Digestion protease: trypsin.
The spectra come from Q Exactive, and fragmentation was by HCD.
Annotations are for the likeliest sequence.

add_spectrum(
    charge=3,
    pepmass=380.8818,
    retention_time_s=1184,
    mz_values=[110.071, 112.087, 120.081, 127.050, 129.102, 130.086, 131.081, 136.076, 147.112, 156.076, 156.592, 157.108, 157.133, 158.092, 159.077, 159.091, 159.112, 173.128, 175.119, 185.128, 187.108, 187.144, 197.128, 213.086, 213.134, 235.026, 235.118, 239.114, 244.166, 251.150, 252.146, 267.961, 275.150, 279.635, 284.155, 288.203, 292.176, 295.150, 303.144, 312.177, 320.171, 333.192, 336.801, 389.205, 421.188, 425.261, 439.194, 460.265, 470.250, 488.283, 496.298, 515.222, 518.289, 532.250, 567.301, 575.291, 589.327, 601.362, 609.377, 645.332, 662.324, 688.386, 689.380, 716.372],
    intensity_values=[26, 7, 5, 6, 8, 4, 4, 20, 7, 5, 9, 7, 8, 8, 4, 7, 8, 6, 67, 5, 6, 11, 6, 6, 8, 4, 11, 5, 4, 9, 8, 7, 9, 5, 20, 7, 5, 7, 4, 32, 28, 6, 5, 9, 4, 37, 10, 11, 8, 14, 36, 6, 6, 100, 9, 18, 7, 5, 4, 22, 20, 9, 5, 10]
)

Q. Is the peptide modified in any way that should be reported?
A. No, nothing to report.

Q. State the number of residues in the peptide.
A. Residues: 9.

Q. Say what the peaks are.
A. 110.071 imm H | 112.087 imm R-NH3 | 136.076 imm Y | 156.592 y2++ | 157.108 y1-H2O | 157.133 LA-CO internal | 158.092 y1-NH3 | 175.119 y1 | 185.128 LA internal | 213.086 PD internal | 213.134 y3++ | 251.150 LH internal | 292.176 a2 | 295.150 y2-NH3 | 303.144 b2-NH3 | 312.177 y2 | 320.171 b2 | 425.261 y3 | 496.298 y4 | 515.222 b4-NH3 | 532.250 b4 | 609.377 y5 | 645.332 b5 | 716.372 b6

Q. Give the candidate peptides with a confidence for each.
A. RYPDLALHR
Confidence in the match: very strong, 99%

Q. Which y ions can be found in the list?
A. y1, y2, y3, y4 and y5.

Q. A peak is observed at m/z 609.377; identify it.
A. m/z 609.377, ion y5, the last 5 residues (LALHR), charge 1+.

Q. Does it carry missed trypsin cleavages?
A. Missed sites: 1, after R1.